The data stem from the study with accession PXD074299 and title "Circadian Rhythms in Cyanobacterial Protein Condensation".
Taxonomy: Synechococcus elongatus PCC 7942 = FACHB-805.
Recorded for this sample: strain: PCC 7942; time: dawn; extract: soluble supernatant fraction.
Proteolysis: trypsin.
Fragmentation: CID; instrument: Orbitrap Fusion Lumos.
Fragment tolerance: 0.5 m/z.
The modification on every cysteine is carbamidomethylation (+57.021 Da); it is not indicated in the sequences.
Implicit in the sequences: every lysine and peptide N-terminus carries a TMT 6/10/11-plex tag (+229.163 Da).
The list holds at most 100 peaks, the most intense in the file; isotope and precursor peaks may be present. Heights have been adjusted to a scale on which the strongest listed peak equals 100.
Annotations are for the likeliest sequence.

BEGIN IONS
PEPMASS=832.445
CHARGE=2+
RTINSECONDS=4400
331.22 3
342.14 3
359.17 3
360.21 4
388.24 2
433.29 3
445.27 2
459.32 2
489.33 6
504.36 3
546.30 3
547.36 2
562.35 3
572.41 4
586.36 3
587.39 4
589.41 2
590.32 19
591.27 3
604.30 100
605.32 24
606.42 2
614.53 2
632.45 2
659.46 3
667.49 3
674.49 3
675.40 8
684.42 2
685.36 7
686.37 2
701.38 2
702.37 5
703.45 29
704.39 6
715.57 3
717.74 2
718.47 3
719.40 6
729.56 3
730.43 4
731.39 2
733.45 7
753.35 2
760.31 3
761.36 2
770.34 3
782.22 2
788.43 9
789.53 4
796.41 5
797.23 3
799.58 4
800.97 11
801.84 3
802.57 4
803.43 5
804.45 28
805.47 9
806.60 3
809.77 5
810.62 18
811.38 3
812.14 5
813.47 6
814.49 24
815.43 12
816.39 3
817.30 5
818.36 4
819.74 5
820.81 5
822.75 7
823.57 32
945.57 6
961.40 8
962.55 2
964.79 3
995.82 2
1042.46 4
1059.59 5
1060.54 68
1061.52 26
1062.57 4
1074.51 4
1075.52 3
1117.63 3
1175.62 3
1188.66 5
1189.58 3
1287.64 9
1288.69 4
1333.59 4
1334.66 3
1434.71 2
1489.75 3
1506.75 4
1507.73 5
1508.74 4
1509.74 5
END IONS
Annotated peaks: 331.22 b1+, 359.17 y2-H2O+, 388.24 b2+, 489.33 b3+, 562.35 a4+, 590.32 b4+, 591.27 b4+ 13C, 604.30 y5+, 605.32 y5+ 13C, 675.40 a5+, 685.36 b5-H2O+, 686.37 b5-H2O+ 13C, 701.38 y6-H2O+, 703.45 b5+, 704.39 b5+ 13C, 719.40 y6+, 804.45 a6+, 814.49 b6-H2O+, 823.57 precursor-H2O++, 945.57 b7+, 961.40 y8+, 962.55 y8+ 13C, 1042.46 b8-H2O+, 1060.54 b8+, 1061.52 b8+ 13C, 1074.51 y9+, 1075.52 y9+ 13C, 1117.63 b9+, 1175.62 y10+, 1188.66 b10+, 1189.58 b10+ 13C, 1287.64 b11+, 1288.69 b11+ 13C, 1333.59 y12+, 1334.66 y12+ 13C, 1489.75 b12+
First choice: TGTTIEIDGAVW[+15.9949]R
Confidence in the match: 90%
Calculated mass: 1662.8780 Da
From protein: Elongation factor P (efp, Q54760)
Protein positions: 9-21
Species: Synechococcus elongatus
Measured neutral mass: 1662.875 Da